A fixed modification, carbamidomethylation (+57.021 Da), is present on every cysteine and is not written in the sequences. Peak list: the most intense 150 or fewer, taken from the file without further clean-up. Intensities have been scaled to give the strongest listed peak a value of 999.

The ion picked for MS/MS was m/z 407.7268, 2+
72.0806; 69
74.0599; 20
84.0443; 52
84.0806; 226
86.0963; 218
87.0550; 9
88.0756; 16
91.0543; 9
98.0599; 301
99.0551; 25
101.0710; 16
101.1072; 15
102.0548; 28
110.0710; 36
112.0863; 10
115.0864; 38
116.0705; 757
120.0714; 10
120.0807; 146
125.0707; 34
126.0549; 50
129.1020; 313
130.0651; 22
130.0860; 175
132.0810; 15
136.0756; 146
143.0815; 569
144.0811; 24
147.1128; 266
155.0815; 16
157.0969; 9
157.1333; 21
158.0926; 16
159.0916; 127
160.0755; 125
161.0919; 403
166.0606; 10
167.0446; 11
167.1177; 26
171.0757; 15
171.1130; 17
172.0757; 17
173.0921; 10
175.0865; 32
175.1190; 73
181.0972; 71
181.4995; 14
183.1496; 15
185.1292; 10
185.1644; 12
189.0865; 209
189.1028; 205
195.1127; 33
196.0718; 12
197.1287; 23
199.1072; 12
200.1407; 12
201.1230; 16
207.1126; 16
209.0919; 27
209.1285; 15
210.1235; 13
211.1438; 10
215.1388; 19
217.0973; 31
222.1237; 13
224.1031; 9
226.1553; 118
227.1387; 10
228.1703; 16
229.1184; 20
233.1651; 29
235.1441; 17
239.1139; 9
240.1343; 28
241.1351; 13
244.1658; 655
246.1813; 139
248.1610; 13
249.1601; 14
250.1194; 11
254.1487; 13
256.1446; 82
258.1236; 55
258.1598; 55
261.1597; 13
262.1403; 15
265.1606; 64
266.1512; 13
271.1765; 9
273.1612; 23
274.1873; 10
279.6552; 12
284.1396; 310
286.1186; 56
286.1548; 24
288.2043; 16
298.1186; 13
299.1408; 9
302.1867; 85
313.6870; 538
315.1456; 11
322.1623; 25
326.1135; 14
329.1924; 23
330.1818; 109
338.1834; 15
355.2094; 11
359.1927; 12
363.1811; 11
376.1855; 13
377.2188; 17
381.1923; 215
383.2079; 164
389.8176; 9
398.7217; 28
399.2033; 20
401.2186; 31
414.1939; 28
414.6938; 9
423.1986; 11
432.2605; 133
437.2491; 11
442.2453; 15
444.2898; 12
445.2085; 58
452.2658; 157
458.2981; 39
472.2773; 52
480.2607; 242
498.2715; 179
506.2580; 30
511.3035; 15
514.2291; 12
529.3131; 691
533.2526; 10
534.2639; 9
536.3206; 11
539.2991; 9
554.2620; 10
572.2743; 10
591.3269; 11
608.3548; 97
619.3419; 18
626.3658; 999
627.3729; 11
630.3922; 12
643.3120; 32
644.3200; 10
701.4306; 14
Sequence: STPPWVK (prob. 98%)
PTMs: none
Formula: C39H59N9O10
Share of listed intensity explained: 44%
Cleavages seen: 5 of 6
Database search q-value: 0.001
Protein: Uncharacterized protein (KIW84_061605, A0A9D4W4R7)
Residues: 249-255
Protein's organism: Pisum sativum
Peak identities:
72.0806  V immonium
74.0599  T immonium
84.0806  K-17 immonium
101.1072  K immonium
129.1020  y1-18
130.0860  y1-17
147.1128  y1
159.0916  W immonium
161.0919  a2
171.0757  b2-18
189.0865  b2
228.1703  y2-18
246.1813  y2
265.1606  y4^2+
313.6870  y5^2+
355.2094  y6-18^2+
381.1923  int. PPW
383.2079  int. PWV
398.7217  precursor-18^2+
432.2605  y3
480.2607  int. PPWV
511.3035  y4-18
529.3131  y4
626.3658  y5
627.3729  y5 isotope

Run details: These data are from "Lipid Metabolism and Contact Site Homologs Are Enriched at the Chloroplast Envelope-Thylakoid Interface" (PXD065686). The biological source of the sample is Lathyrus oleraceus. Sample conditions: material: chloroplast membrane fraction; extract: sucrose gradient membrane fraction, in-gel tryptic digest. Digest: trypsin. Instrument: Orbitrap Eclipse.